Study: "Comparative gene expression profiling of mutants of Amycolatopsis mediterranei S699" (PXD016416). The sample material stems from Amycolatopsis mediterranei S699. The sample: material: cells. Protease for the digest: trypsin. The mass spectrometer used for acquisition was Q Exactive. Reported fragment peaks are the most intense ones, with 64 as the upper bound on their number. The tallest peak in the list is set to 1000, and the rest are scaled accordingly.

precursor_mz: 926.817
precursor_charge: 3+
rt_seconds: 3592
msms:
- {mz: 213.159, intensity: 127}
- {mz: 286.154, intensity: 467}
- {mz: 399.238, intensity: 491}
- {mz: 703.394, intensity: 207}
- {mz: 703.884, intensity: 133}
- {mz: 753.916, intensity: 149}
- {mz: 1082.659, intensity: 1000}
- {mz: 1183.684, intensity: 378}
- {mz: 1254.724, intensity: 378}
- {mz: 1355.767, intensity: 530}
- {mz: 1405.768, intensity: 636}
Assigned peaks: 1405.768 [y13], 703.394 [y13 2+], 753.916 [y14 2+], 213.159 [b2]
Possible peptides:
  LVTAASADEDLWTPALDLLTHLGEAR (confidence 0.60)
Measured neutral mass: 2777.429 Da